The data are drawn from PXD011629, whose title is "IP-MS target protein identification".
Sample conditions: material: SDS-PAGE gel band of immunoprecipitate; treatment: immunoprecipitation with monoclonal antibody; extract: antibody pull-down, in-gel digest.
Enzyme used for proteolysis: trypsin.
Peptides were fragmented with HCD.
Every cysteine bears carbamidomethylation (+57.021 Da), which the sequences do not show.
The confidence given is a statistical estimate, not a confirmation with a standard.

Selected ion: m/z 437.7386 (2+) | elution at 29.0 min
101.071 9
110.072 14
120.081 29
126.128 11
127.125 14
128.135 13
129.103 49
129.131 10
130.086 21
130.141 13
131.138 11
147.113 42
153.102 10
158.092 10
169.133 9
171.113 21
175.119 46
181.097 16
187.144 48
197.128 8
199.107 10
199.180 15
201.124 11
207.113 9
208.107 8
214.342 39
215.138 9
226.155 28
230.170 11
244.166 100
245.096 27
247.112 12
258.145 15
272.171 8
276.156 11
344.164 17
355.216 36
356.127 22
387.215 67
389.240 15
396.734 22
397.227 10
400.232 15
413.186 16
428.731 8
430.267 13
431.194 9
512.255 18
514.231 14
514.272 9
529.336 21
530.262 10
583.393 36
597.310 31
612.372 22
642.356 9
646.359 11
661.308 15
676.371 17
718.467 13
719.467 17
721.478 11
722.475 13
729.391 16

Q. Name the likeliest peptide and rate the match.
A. TPM(ox)VSVPK
Estimated confidence: high, 99%
Next best: none close

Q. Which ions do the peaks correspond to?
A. y1-H2O = 129.10; y1-NH3 = 130.09; y1 = 147.11; a2 = 171.11; b2-H2O = 181.10; b2 = 199.11; y2-H2O = 226.16; y2 = 244.17; internal PM(ox)V = 344.16; y7-CH4SO++ = 355.22; y7++ = 387.22; prec-H2O++ = 428.73; y4 = 430.27; internal PM(ox)VS = 431.19; b5-H2O = 514.23; y5 = 529.34; internal PM(ox)VSV = 530.26; y6-CH4SO = 612.37; y6 = 676.37

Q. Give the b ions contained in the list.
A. b2.

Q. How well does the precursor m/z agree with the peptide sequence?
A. Against the calculated m/z of 437.7388, the error is -0.4 ppm.